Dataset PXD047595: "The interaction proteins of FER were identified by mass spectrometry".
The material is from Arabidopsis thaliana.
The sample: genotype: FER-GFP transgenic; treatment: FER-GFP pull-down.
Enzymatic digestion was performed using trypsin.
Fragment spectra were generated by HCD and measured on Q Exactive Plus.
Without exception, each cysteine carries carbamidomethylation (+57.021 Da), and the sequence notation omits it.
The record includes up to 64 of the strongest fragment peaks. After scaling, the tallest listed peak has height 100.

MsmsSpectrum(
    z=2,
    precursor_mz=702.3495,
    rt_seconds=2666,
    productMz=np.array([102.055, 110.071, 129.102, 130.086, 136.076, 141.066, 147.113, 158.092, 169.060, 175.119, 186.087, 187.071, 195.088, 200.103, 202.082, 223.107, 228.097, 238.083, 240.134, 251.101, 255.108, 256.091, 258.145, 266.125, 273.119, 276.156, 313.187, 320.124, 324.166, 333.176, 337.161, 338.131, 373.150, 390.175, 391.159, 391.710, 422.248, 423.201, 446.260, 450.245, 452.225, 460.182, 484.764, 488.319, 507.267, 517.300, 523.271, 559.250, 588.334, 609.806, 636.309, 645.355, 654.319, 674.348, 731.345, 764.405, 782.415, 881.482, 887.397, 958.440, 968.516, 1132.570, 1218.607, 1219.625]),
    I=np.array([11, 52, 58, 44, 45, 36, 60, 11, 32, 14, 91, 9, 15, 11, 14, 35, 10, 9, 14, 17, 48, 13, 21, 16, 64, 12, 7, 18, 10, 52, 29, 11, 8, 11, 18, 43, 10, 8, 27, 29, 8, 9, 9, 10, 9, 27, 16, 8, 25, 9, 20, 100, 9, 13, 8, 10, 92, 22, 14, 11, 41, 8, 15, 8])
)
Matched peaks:
147.113: y1
276.156: y2
333.176: y3
446.260: y4
517.300: y5
588.334: y6
645.355: y7
782.415: y8
391.710: y8++
881.482: y9
968.516: y10
484.764: y10++
1218.607: y12
609.806: y12++
186.087: b2
273.119: b3
887.397: b9
958.440: b10
129.102: y1-H2O
130.086: y1-NH3
258.145: y2-H2O
764.405: y8-H2O
169.060: b2-NH3
255.108: b3-H2O
256.091: b3-NH3
158.092: a2
187.071: int GE
195.088: int HG
200.103: int GAA
202.082: int NS
223.107: int SY-CO
251.101: int SY
266.125: int HGA
313.187: int GAAL
324.166: int SVH
337.161: int HGAA
102.055: E immonium
110.071: H immonium
136.076: Y immonium
Candidate peptides:
- ANSYSVHGAALGEK: 0.99
PTMs: none
Formula: C60H94N18O21
Intensity explained: 79%
Backbone bonds with an ion: 12 of 13
Order taken from the database: A1-N2